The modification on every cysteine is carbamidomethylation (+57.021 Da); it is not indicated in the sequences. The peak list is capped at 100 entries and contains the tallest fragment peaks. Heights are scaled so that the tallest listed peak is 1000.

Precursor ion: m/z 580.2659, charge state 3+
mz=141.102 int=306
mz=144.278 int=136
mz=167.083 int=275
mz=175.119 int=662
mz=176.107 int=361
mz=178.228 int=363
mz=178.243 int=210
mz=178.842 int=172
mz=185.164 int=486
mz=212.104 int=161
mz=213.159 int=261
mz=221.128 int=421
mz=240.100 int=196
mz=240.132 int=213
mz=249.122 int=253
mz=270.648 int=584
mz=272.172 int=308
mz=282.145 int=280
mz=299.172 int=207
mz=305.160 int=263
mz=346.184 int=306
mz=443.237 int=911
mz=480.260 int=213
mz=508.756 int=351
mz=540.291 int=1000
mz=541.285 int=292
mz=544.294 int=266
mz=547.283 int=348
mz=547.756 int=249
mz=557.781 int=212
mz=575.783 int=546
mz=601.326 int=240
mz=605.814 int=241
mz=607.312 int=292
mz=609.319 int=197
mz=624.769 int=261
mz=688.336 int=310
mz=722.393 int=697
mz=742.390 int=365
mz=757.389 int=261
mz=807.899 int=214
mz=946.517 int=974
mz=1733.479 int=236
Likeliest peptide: FTQGLEDQLS(+79.97)PPGNR
Certainty: confident, 99%
Modified residues: phosphorylation on S10
Chemical formula: C71H112N21O28P
Monoisotopic mass: 1737.7723 Da
Precursor mass error: +2.0 ppm
Bonds covered: 6 of 14
Taxon: Mus musculus
Measured neutral mass: 1737.776 Da
Order taken from the database: F1-T2, Q3-L5, E6-S10, G13-N14
Identified fragments:
- 175.119: y1
- 346.184: y3
- 443.237: y4
- 540.291: y5
- 270.648: y5^2+
- 249.122: b2
- 547.283: b5
- 609.319: y6-98
- 305.160: y6-98^2+
- 722.393: y7-98
- 547.756: y10-98^2+
- 221.128: a2
- 299.172: int QGL

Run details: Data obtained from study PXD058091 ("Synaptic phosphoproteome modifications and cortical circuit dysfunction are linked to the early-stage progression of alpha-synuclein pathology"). Derived from Mus musculus. Sample details: strain: C57; material: sensorimotor cortex homogenate; treatment: monomeric alpha-synuclein (control); time: 3 months post-injection; extract: phosphopeptide enrichment (PolyMAC). Digested with trypsin. The instrument was Orbitrap Fusion Lumos, and the fragmentation method was HCD.